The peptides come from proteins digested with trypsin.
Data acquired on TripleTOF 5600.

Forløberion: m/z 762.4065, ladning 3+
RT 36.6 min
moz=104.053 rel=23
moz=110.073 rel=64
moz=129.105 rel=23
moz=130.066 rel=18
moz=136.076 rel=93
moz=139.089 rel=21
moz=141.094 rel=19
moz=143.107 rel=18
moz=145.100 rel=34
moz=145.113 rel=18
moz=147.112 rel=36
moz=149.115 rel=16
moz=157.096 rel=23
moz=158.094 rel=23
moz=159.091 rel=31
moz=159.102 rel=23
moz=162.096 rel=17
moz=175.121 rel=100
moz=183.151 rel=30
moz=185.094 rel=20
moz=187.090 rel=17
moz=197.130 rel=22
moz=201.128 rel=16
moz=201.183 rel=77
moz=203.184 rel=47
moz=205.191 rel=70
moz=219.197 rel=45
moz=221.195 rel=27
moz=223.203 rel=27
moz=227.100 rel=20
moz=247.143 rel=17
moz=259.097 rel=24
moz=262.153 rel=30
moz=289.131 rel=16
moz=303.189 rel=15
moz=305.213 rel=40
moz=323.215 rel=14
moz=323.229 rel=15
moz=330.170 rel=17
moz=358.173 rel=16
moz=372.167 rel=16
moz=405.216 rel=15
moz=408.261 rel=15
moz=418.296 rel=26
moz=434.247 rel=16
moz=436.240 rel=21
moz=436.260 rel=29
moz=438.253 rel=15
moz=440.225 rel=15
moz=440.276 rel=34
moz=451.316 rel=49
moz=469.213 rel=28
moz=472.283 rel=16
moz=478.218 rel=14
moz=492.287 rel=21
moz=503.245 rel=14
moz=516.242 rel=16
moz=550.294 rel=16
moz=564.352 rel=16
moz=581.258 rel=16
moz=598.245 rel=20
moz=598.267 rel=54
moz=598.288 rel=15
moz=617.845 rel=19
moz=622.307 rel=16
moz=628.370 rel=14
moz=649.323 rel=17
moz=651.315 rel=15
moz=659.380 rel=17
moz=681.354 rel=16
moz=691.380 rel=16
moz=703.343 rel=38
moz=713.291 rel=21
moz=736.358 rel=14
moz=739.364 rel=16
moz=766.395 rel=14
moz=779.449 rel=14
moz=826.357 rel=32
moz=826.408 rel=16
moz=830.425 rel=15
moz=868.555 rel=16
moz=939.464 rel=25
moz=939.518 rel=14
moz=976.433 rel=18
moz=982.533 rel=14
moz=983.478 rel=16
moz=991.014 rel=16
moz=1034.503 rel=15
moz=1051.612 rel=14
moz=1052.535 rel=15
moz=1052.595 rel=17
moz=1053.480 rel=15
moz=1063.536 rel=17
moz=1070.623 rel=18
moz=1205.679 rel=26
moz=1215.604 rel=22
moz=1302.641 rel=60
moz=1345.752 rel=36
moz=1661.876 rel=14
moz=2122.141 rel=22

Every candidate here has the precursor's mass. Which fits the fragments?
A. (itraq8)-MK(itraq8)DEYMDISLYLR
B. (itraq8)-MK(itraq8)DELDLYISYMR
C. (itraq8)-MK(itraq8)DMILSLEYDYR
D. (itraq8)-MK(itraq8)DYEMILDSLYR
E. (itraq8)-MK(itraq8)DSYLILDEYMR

Answer E: (itraq8)-MK(itraq8)DSYLILDEYMR. The matched b and y ions number 6 for A, 6 for B, 5 for C, 6 for D and 12 for E.

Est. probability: 99%
Peak identities: {"104.053": "M immonium", "136.076": "Y immonium", "158.094": "y1-NH3+", "175.121": "y1+", "289.131": "y2-NH3+", "305.213": "tag ion", "408.261": "a1+", "436.260": "b1+", "469.213": "y3+", "492.287": "b3++", "598.267": "y4+", "713.291": "y5+", "868.555": "b2+", "939.464": "y7+", "1052.535": "y8+", "1052.595": "b4-H2O+", "1070.623": "b4+", "1215.604": "y9+", "1302.641": "y10+"}